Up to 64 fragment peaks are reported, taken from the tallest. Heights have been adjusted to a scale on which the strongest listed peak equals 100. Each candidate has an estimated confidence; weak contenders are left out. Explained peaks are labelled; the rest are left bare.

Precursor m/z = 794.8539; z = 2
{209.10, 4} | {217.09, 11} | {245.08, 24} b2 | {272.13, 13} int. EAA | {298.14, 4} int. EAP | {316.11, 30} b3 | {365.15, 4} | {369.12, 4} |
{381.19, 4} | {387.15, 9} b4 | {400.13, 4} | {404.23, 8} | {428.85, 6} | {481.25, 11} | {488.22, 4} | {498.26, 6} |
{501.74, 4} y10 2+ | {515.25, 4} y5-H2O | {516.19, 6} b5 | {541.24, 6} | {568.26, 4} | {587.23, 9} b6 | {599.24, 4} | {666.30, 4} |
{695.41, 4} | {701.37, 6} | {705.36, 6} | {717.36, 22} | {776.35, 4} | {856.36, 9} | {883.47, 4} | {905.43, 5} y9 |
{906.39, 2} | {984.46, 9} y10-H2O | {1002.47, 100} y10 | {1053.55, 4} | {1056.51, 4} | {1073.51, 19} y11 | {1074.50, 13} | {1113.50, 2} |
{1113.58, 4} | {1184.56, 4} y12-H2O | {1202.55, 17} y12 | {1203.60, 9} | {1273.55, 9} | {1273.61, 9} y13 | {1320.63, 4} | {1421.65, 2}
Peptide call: DEAAEAPEATAEGEAK - probable, 90%
PTMs: none | Monoisotopic mass: 1587.6900 Da | Cleavages seen: 6 of 15 | Measured neutral mass: 1587.693 Da | Stretches of unproven order: D1-E2, E8-K16

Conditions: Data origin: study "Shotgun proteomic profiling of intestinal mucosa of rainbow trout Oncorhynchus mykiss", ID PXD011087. Biological source: Oncorhynchus mykiss. Sample conditions: material: posterior intestinal mucosa; treatment: mock exposure (sterile tryptic soya broth); time: 3 days post exposure; extract: FASP tryptic digest. The digesting enzyme was trypsin. Mass spectrometer used: TripleTOF 5600.